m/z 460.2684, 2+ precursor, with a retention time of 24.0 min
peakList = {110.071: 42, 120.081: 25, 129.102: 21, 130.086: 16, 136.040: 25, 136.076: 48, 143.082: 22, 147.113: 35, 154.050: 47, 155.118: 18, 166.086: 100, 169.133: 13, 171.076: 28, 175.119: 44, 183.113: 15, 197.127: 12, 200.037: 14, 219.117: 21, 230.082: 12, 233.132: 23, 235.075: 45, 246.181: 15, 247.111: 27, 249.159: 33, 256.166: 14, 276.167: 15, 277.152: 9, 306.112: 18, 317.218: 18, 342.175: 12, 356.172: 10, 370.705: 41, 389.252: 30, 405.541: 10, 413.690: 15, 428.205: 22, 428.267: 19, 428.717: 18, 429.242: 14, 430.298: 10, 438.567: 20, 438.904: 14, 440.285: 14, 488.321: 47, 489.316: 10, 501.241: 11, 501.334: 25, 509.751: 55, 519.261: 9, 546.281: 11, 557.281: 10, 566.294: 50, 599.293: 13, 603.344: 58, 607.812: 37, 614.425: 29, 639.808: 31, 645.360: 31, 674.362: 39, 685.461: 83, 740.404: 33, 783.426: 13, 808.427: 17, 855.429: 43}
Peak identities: y1+ at 147.113 | y2+ at 246.181 | y3+ at 317.218 | y4+ at 430.298 | y5+ at 501.334 | y6+ at 614.425 | y7+ at 685.461 | b2+ at 235.075 | b3+ at 306.112 | y1-H2O+ at 129.102 | y1-NH3+ at 130.086 | b2-CH4SO+ at 171.076 | prec-CH4SO++ at 428.267
What it could be:
* SM(+15.99)ALAIAVK, high
Modifications: oxidation on M2 | Elemental formula: C40H74N10O12S | Monoisotopic mass: 918.5208 Da | Explained intensity: 22% | Backbone bonds with an ion: 7 of 8 | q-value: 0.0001 | Measured neutral mass: 918.522 Da
Further peaks fit a co-eluting peptide: VM(+15.99)LYDHDVLTR [z=3] - y1+ at 175.119 | b2+ at 247.111 | y2+ at 276.167 | y3+ at 389.252 | y4+ at 488.321 | y5+ at 603.344 | y6+ at 740.404 | y7+ at 855.429

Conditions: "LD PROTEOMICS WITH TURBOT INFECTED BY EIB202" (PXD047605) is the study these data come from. The sample was taken from Scophthalmus maximus. Proteins were proteolysed with trypsin. The mass spectrometer used was Q Exactive HF, with HCD as the fragmentation method.